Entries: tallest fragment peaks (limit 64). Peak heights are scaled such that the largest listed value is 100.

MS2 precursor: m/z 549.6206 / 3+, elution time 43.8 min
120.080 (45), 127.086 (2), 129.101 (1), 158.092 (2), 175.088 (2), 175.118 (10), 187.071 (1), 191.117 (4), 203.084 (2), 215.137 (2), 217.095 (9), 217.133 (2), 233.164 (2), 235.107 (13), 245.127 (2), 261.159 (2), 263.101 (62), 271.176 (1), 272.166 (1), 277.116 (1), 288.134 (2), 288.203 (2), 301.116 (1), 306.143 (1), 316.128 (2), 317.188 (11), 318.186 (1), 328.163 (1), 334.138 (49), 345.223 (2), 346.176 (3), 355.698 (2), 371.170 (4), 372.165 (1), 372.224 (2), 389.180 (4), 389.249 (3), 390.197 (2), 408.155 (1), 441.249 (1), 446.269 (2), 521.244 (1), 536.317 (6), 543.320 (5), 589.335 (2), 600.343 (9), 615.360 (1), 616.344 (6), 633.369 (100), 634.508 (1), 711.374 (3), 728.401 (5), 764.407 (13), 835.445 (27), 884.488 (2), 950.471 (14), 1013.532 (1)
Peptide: IFEMLEGVQGPTAVR
P(correct): 99%
Modified residues: none
Elemental formula: C73H119N19O22S
Theoretical neutral mass: 1645.8498 Da
Error: -5.9 ppm
Share of listed intensity explained: 21%
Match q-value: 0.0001
Measured neutral mass: 1645.840 Da
Stretches of unproven order: I1-F2, G7-V8, A13-V14
Peaks accounted for:
175.12  y1
345.22  y3
446.27  y4
543.32  y5
272.17  y5++
600.34  y6
728.40  y7
884.49  y9
1013.53  y10
261.16  b2
390.20  b3
521.24  b4
158.09  y1-NH3
711.37  y7-NH3
355.70  y7-H2O++
233.16  a2
408.16  FEM internal
120.08  immonium F
Apparently also in the isolation window: FDAMPFTLR, 2+, precursor 549.27. Ions: b2 263.10, y2 288.20, b3 334.14, y3 389.25, y4 536.32, y5 633.37, y6 764.41, y7 835.45, y8 950.47

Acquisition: The sample originates from Homo sapiens. Conditions of this sample: strain: A549; material: cell lysate immunoprecipitate; extract: anti-FLAG immunoprecipitation. Proteolytic enzyme: trypsin. Spectra were acquired by HCD fragmentation; the instrument was Orbitrap Exploris 480.